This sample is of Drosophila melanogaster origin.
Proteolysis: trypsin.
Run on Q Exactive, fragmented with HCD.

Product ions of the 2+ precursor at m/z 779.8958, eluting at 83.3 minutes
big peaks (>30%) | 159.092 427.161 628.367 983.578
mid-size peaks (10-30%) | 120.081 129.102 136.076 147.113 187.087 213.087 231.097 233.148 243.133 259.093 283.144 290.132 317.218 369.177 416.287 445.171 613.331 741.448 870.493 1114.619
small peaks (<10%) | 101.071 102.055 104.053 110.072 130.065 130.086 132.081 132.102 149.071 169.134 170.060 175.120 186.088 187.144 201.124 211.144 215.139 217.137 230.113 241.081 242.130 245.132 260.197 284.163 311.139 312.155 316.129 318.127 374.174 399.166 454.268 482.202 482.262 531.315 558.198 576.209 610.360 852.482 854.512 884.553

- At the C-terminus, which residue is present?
  It is lysine (K).

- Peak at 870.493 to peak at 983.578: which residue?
  The two peaks differ by 113.085; this matches leucine or isoleucine (L/I), residue mass 113.084.

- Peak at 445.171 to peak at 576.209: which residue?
  Observed difference: 131.038. Matching residue: methionine (M). Residue mass: 131.040.

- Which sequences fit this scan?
  EEWMLELPDVGLK (confidence 0.99)

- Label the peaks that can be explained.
  imm W 159.092; y6 628.367; b3-H2O 427.161; y9 983.578; b2 259.093; y4 416.287; y7 741.448; y8 870.493; b3 445.171; y3 317.218; y1-H2O 129.102; y10 1114.619; a2 231.097; int. PD 213.087; y1 147.113; int. WM-CO 290.132; int. PDVG 369.177; int. LE 243.133; int. PDVGL 482.262; int. WM 318.127; b2-H2O 241.081; b4-H2O 558.198; y8-H2O 852.482; int. PDV 312.155; int. MLE 374.174; int. LE-CO 215.139; imm M 104.053; a1 102.055; y1-NH3 130.086; int. ML-CO 217.137; int. ML 245.132; y5 531.315; b4 576.209; y2 260.197; int. EW 316.129; y6-H2O 610.360; int. LP 211.144

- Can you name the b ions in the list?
  b2, b3 and b4.

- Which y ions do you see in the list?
  y1, y2, y3, y4, y5, y6, y7, y8, y9 and y10.

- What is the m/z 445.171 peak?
  m/z 445.171 represents b3, namely the first 3 residues (EEW), charge 1+.